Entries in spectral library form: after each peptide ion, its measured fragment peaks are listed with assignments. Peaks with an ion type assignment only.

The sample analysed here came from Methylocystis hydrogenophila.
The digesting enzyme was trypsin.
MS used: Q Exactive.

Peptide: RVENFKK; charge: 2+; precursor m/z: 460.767
84.081; 38 [imm K-NH3]
101.108; 4 [imm K]
120.081; 12 [imm F]
129.102; 100 [y1-H2O]
130.086; 23 [y1-NH3]
147.113; 44 [y1]
256.176; 2 [b2]
275.207; 7 [y2]
276.170; 3 [int FK]
379.204; 6 [b6-NH3^2]
385.218; 7 [b3]
451.763; 9 [precursor-H2O^2]
452.258; 10 [precursor-NH3^2]
471.264; 1 [a4]
482.235; 2 [b4-NH3]
499.262; 16 [b4]
618.336; 24 [a5]
629.301; 5 [b5-NH3]
646.331; 26 [b5]
757.401; 6 [b6-NH3]
774.425; 35 [b6]
Posterior probability: 99%

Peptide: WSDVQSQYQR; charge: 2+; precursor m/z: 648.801
101.071; 5 [imm Q]
159.092; 100 [imm W]
175.119; 18 [y1]
187.109; 6 [int DV-CO]
203.067; 1 [int SD]
215.104; 2 [int DV]
216.099; 3 [int QS]
228.135; 5 [int VQ]
246.124; 10 [a2]
274.118; 15 [b2]
286.152; 4 [y2-NH3]
302.136; 3 [int SDV]
303.178; 10 [y2]
343.162; 2 [int DVQ]
371.134; 8 [b3-H2O]
389.145; 29 [b3]
396.194; 3 [y6-H2O^2]
430.196; 3 [int SDVQ]
449.215; 1 [y3-NH3]
460.218; 10 [a4]
466.241; 17 [y3]
488.214; 5 [b4]
577.278; 3 [y4-NH3]
594.300; 11 [y4]
599.249; 4 [b5-NH3]
664.309; 3 [y5-NH3]
681.331; 63 [y5]
791.379; 5 [y6-H2O]
792.364; 13 [y6-NH3]
809.390; 67 [y6]
908.458; 33 [y7]
1006.465; 4 [y8-NH3]
1023.486; 51 [y8]
1092.508; 4 [y9-H2O]
1093.495; 5 [y9-NH3]
1110.517; 49 [y9]
Posterior probability: 99%

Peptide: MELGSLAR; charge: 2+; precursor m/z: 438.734
84.045; 5 [imm E-H2O]
86.097; 87 [imm L/I]
102.055; 7 [imm E]
104.053; 83 [imm M]
143.118; 4 [int LG-CO]
157.134; 6 [int LA-CO]
158.093; 4 [y1-NH3]
171.113; 3 [int LG]
175.119; 24 [y1]
185.128; 3 [int LA]
201.123; 6 [int SL]
229.132; 4 [y2-NH3]
233.095; 70 [a2]
246.156; 6 [y2]
261.090; 66 [b2]
359.239; 6 [y3]
374.174; 3 [b3]
430.224; 4 [precursor-NH3^2]
503.294; 65 [y5]
616.378; 100 [y6]
727.410; 7 [y7-H2O]
745.420; 31 [y7]
Posterior probability: 99%

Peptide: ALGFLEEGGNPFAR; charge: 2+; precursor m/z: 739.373
120.081; 27 [imm F]
157.134; 37 [a2]
171.113; 3 [int LG]
175.119; 14 [y1]
177.102; 15 [int GF-CO]
185.129; 30 [b2]
205.097; 10 [int GF]
215.139; 5 [int LE-CO]
233.165; 8 [int FL-CO]
242.150; 42 [b3]
243.133; 9 [int LE]
246.156; 7 [y2]
261.160; 6 [int FL]
318.181; 22 [int LGF]
361.223; 33 [a4]
372.176; 3 [int LEE]
389.218; 25 [b4]
431.266; 3 [int LGFL]
447.223; 4 [int GFLE]
473.247; 7 [y4-NH3]
474.308; 9 [a5]
490.277; 29 [y4]
502.305; 5 [b5]
545.267; 2 [y10^2]
587.293; 2 [y5-NH3]
603.354; 2 [a6]
604.320; 6 [y5]
631.348; 3 [b6]
661.342; 15 [y6]
718.363; 64 [y7]
829.393; 5 [y8-H2O]
847.405; 65 [y8]
958.436; 10 [y9-H2O]
976.448; 100 [y9]
1071.518; 2 [y10-H2O]
1089.532; 64 [y10]
1236.599; 7 [y11]
1293.624; 28 [y12]
Posterior probability: 99%